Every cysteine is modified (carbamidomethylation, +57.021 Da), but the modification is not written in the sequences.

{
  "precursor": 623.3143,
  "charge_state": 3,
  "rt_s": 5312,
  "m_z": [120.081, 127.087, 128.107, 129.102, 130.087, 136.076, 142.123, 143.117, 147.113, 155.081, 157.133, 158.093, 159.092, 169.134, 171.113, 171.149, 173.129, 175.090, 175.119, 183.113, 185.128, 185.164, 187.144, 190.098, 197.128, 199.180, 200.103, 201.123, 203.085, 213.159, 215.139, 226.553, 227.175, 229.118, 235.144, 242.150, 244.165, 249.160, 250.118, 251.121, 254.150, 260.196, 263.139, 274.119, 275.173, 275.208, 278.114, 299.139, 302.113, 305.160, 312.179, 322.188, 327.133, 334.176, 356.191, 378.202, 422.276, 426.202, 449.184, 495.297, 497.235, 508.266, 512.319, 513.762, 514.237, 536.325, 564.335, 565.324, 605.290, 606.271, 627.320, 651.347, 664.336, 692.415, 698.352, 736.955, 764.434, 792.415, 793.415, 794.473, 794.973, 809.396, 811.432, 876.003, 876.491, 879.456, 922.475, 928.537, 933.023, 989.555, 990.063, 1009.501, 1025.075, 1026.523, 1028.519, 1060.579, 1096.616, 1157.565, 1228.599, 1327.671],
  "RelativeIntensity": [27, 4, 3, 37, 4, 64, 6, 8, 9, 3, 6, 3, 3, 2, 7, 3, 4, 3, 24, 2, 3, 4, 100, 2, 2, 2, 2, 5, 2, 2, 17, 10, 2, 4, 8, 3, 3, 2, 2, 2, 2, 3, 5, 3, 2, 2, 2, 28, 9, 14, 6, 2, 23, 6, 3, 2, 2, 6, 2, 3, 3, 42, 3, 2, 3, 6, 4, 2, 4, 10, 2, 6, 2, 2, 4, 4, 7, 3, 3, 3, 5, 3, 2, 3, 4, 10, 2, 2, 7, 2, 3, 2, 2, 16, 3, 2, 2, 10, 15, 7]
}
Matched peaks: 187.14 = a2, 136.08 = Imm-Y, 129.10 = y1-18, 299.14 = internal YY-28, 120.08 = Imm-F, 327.13 = internal YY, 215.14 = b2, 1026.52 = y8, 1228.60 = y10, 1157.57 = y9, 879.46 = y7, 147.11 = y1, 235.14 = internal YV-28, 143.12 = internal VA-28, 764.43 = y6, 171.11 = internal VA, 1327.67 = y11, 426.20 = internal YYV, 536.33 = y4, 651.35 = y5, 334.18 = internal YVA, 263.14 = internal YV, 201.12 = internal DI-28, 130.09 = y1-17, 229.12 = internal DI, 175.09 = internal AM-28, 203.09 = internal AM, 378.20 = b3, 197.13 = b2-18, 422.28 = y3, 275.21 = y2, 513.76 = y8^2, 664.34 = y11^2, 1009.50 = y8-17
Candidates:
  TIYYVAMFDIDNFKK (99%)
PTMs: none; Calculated mass: 1866.9226 Da; Mass error: -0.8 ppm; Intensity explained: 61%; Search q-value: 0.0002; From protein: Diguanylate cyclase (GGDEF) domain-containing protein (Ferpe_0872, H9UBU3); Residues: 326-340

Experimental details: Material from Fervidobacterium pennivorans DSM 9078 was analysed. Recorded for this sample: strain: DSM 9078; genome: CP003260. Enzymatic digestion was performed using trypsin. What were the spectra measured on? Orbitrap Exploris 480.